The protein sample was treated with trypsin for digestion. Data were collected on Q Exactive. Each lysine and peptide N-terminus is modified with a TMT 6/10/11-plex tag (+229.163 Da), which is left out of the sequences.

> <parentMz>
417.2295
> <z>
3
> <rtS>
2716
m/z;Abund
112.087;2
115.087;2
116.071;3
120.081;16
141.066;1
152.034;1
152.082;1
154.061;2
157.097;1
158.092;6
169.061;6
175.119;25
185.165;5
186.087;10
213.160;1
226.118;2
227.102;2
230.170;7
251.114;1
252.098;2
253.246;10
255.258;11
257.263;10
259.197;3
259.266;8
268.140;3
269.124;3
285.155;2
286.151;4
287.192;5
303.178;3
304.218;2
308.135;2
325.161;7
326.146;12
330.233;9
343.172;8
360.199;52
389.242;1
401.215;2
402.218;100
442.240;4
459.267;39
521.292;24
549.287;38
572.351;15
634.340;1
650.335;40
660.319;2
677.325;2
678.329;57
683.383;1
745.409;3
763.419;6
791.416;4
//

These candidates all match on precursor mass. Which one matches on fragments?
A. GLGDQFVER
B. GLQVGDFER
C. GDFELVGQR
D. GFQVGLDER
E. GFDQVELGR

Choice C (GDFELVGQR). Ion matches (b and y): 2 for A, 3 for B, 10 for C, 2 for D and 3 for E.

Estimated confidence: 99%
Ions assigned: 175.119 [y1] | 303.178 [y2] | 360.199 [y3] | 459.267 [y4] | 572.351 [y5] | 287.192 [b1] | 402.218 [b2] | 549.287 [b3] | 678.329 [b4] | 791.416 [b5] | 158.092 [y1-NH3] | 286.151 [y2-NH3] | 343.172 [y3-NH3] | 442.240 [y4-NH3] | 683.383 [y6-H2O] | 660.319 [b4-H2O] | 259.197 [a1] | 521.292 [a3] | 650.335 [a4] | 763.419 [a5] | 157.097 [internal VG] | 185.165 [internal LV-CO] | 186.087 [internal GQ] | 213.160 [internal LV] | 285.155 [internal VGQ] | 112.087 [Imm-R-NH3] | 120.081 [Imm-F] | 230.170 [tag ion]